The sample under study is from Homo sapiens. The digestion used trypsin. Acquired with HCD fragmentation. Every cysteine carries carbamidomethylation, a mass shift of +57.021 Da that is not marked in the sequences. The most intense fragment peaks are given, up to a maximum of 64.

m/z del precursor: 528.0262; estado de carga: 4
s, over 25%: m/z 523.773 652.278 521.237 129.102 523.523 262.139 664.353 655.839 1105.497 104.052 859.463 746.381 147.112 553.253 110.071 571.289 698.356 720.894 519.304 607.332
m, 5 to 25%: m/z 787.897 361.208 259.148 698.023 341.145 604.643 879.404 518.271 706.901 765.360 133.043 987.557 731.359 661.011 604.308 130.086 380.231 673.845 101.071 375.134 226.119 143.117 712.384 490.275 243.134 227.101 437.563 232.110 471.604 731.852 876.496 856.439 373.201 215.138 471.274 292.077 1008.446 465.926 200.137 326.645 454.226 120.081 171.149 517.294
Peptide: QGIVHLDLKPENIMCVN(+0.98)K 0.99
Theoretical neutral mass: 2108.0758 Da | From protein: Myosin light chain kinase, smooth muscle (MYLK, Q15746) | Position in protein: 1579-1596 | Organism: Homo sapiens
Fragment matches: 101.071 a1, 104.052 M immonium, 110.071 H immonium, 129.102 y1-H2O, 130.086 y1-NH3, 133.043 C(cam) immonium, 147.112 y1, 227.101 int. PE, 259.148 b5-H2O++, 262.139 y2, 292.077 int. MC, 326.645 y5++, 341.145 int. PEN, 361.208 y3, 373.201 b7-H2O++, 375.134 int. CVN(+0.98), 380.231 b4-H2O, 454.226 int. PENI, 517.294 b5-H2O, 518.271 b5-NH3, 521.237 y4, 523.523 precursor-H2O++++, 523.773 precursor-NH3++++, 553.253 y9++, 571.289 y14+++, 604.308 y15+++, 604.643 y15+++ iso1, 607.332 b11-NH3++, 652.278 y5, 661.011 y17+++, 664.353 b12-NH3++, 673.845 y11++, 720.894 b13-NH3++, 731.359 y12++, 746.381 b7-NH3, 765.360 y6, 787.897 y13++, 859.463 b8-NH3, 876.496 b8, 879.404 y7, 987.557 b9-NH3, 1008.446 y8, 1105.497 y9